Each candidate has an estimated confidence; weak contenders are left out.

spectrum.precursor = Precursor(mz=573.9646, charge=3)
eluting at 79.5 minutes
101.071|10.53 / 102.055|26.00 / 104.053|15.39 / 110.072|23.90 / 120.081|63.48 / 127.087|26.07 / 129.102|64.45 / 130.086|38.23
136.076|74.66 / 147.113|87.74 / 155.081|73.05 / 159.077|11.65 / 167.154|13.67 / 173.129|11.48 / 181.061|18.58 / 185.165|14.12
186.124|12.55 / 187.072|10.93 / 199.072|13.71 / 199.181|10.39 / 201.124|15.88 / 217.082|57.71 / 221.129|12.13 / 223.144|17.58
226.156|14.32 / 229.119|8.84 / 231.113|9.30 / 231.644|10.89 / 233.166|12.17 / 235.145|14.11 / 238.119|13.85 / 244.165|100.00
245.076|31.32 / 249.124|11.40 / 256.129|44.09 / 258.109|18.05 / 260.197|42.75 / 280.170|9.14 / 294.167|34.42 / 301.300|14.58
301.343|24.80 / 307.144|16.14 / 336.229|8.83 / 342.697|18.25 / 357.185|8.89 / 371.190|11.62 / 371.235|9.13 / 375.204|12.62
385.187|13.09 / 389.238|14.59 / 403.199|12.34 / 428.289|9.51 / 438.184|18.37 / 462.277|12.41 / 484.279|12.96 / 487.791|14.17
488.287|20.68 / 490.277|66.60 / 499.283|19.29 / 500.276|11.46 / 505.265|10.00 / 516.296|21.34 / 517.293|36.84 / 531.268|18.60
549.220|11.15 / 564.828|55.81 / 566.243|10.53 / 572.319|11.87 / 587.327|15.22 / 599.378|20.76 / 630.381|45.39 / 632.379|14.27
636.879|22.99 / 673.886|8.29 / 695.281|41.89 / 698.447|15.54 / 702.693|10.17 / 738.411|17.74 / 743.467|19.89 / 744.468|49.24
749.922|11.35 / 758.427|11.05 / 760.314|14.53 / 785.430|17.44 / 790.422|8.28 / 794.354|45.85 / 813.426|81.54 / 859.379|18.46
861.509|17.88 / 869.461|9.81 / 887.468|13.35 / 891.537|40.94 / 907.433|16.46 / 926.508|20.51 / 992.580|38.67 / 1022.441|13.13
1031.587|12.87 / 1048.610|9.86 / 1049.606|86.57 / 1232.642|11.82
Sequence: DEEERTVYVELLPK (prob. 99%)
Formula: C76H122N18O27 | Calculated monoisotopic mass: 1718.8727 Da | Cleavages seen: 8 of 13 | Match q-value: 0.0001 | Source protein: La-related protein 7 (Larp7, Q05CL8) | Protein positions: 115-128 | Taxon: Mus musculus | Observed mass: 1718.872 Da
Annotation: 102.055 -> immonium E | 129.102 -> y1-H2O | 130.086 -> y1-NH3 | 136.076 -> immonium Y | 147.113 -> y1 | 217.082 -> a2 | 226.156 -> y2-H2O | 244.165 -> y2 | 245.076 -> b2 | 505.265 -> internal-YVEL | 599.378 -> y5 | 673.886 -> y11++ | 698.447 -> y6 | 738.411 -> y12++ | 760.314 -> b6 | 859.379 -> b7 | 861.509 -> y7 | 1022.441 -> b8

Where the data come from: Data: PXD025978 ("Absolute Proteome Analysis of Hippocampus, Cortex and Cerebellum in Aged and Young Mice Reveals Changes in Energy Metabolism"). Sampled organism(s): Mus musculus. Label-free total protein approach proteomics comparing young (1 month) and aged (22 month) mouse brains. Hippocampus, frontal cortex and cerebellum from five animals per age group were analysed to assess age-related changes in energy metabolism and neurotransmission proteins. The sample: strain: C57BL/10J; extract: SDS lysate, MED FASP LysC and trypsin digest. Protein cleavage by trypsin. How were the spectra acquired? On Q Exactive HF, using HCD.